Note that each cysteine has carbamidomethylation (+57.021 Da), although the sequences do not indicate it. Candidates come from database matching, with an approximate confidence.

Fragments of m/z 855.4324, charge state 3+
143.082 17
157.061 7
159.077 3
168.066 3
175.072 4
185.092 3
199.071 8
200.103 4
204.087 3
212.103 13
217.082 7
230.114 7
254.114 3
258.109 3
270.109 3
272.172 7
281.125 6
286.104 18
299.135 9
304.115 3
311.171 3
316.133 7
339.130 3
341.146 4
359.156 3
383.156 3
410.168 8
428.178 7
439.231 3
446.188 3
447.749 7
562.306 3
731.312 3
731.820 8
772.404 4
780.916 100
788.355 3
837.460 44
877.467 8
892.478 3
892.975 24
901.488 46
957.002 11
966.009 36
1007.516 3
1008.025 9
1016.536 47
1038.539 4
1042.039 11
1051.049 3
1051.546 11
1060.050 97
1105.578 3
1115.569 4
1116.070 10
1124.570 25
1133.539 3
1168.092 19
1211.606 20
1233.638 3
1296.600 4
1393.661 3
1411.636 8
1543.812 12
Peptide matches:
  AASSESTEQLPNVQVEGPTPNRPR [90%]
Modified residues: none
Calculated monoisotopic mass: 2563.2627 Da
Bonds covered: 10 of 23
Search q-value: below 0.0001
Species: Mus musculus
Neutral mass: 2563.275 Da
Stretches of unproven order: Q9-L10, P11-E16, G17-R22, P23-R24
Fragment assignments:
143.082 17 b2+
157.061 7 int. SS-H2O
159.077 3 int. AS
168.066 3 ?
175.072 4 int. SS
185.092 3 ?
199.071 8 int. SE-H2O
200.103 4 ?
204.087 3 ?
212.103 13 b3-H2O+
217.082 7 int. SE
230.114 7 b3+
254.114 3 ?
258.109 3 int. EQ
270.109 3 ?
272.172 7 y2+
281.125 6 ?
286.104 18 int. SSE-H2O
299.135 9 b4-H2O+
304.115 3 int. SSE
311.171 3 int. PNV
316.133 7 ?
339.130 3 ?
341.146 4 int. TEQ-H2O
359.156 3 int. TEQ
383.156 3 ?
410.168 8 ?
428.178 7 b5-H2O+
439.231 3 int. PNVQ
446.188 3 b5+
447.749 7 y8++
562.306 3 ?
731.312 3 ?
731.820 8 ?
772.404 4 y14-NH3++
780.916 100 y14++
788.355 3 ?
837.460 44 ?
877.467 8 y8-NH3+
892.478 3 y16-H2O++
892.975 24 y16-NH3++
901.488 46 y16++
957.002 11 y17-H2O++
966.009 36 y17++
1007.516 3 ?
1008.025 9 y18-NH3++
1016.536 47 y18++
1038.539 4 ?
1042.039 11 ?
1051.049 3 y19-H2O++
1051.546 11 y19-NH3++
1060.050 97 y19++
1105.578 3 y10-NH3+
1115.569 4 y20-H2O++
1116.070 10 ?
1124.570 25 y20++
1133.539 3 ?
1168.092 19 y21++
1211.606 20 y22++
1233.638 3 y11-NH3+
1296.600 4 b13-H2O+
1393.661 3 ?
1411.636 8 ?
1543.812 12 y14-NH3+

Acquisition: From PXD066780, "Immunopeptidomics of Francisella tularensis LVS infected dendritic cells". The analysis was done without digesting the sample with a protease. The spectra were recorded on Q Exactive.